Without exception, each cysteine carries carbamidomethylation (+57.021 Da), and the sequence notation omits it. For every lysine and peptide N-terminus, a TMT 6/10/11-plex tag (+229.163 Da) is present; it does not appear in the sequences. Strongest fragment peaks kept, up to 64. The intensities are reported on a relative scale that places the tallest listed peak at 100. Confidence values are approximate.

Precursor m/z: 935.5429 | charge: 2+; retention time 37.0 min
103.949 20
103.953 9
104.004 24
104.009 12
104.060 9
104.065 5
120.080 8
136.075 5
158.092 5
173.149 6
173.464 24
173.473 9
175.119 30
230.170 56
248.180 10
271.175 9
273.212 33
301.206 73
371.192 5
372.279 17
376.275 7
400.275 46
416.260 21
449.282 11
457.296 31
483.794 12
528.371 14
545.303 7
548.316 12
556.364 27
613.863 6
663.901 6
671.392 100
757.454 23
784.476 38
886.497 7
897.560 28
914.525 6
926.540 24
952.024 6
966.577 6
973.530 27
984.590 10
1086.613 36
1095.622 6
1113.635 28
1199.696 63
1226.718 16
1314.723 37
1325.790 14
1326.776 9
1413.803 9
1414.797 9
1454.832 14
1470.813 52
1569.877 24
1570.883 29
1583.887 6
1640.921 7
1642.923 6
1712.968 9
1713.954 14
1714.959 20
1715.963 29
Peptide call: AVGVDILSELVEQIR
Probability correct: 0.99
Modified residues: only the fixed ones | Calculated monoisotopic mass: 1869.0774 Da | Precursor error: -3.3 ppm | Residues the ladder does not order: Q13-I14
Interpreted peaks: 671.392 b(5); 301.206 b(1); 1199.696 y(10); 230.170 tag ion; 1470.813 y(13); 400.275 b(2); 784.476 b(6); 1314.723 y(11); 1086.613 y(9); 273.212 a(1); 457.296 b(3); 175.119 y(1); 1570.883 y(14)+i; 897.560 b(7); 1113.635 b(9); 973.530 y(8); 556.364 b(4); 926.540 parent-18^2; 1569.877 y(14); 757.454 y(6); 416.260 y(3); 372.279 a(2); 1226.718 b(10); 528.371 a(4); 1325.790 b(11); 1454.832 b(12); 984.590 b(8); 1414.797 y(12)+i; 1413.803 y(12); 271.175 y(2)-17; 545.303 y(4); 886.497 y(7); 1095.622 b(9)-18; 966.577 b(8)-18; 371.192 internal EQI; 158.092 y(1)-17

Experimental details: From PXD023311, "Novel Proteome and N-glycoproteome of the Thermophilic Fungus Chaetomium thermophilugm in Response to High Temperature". The biological material was derived from Thermochaetoides thermophila. Proteins were proteolysed with trypsin. Mass spectrometer Q Exactive Plus, fragmentation HCD.